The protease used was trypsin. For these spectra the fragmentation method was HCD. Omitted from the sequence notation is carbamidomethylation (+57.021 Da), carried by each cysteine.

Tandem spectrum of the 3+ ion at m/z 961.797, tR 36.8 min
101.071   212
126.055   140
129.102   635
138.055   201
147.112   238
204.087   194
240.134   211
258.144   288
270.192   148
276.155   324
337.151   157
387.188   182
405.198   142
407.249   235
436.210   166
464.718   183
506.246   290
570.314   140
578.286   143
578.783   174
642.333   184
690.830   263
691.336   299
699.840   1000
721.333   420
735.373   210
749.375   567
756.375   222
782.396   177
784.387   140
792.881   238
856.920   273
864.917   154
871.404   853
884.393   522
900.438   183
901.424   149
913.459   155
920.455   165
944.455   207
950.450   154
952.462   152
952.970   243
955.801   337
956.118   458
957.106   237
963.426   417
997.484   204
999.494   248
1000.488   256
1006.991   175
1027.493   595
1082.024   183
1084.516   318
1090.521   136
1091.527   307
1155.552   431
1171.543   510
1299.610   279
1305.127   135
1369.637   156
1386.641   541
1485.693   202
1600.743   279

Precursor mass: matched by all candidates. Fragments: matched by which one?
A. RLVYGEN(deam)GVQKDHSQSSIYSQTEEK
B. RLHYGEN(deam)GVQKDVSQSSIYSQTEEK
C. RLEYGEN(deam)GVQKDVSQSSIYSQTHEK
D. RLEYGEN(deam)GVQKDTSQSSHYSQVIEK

RLHYGEN(deam)GVQKDVSQSSIYSQTEEK, labeled B. The number of matched b and y ions is 18 for A, 33 for B, 4 for C and 3 for D.

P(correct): 99%
Fragment ions:
- imm Q, 101.071
- y1-H2O, 129.102
- y1, 147.112
- y2-H2O, 258.144
- b2, 270.192
- y2, 276.155
- y3-H2O, 387.188
- y3, 405.198
- b3, 407.249
- b7²⁺, 436.210
- b8²⁺, 464.718
- y4, 506.246
- b4, 570.314
- b10²⁺, 578.286
- b10²⁺ isotope, 578.783
- b11²⁺, 642.333
- b12-H2O²⁺, 690.830
- b12-NH3²⁺, 691.336
- b12²⁺, 699.840
- y6, 721.333
- b13²⁺, 749.375
- b6, 756.375
- b14-NH3²⁺, 784.387
- b14²⁺, 792.881
- b15²⁺, 856.920
- y15²⁺, 864.917
- b7, 871.404
- y7, 884.393
- b16²⁺, 900.438
- precursor-H2O³⁺, 955.801
- precursor-NH3³⁺, 956.118
- y8, 997.484
- a9, 999.494
- b18²⁺, 1000.488
- y18²⁺, 1006.991
- b9, 1027.493
- b19²⁺, 1082.024
- y9, 1084.516
- b10, 1155.552
- y10, 1171.543
- y11, 1299.610
- y12, 1386.641
- y13, 1485.693
- y14, 1600.743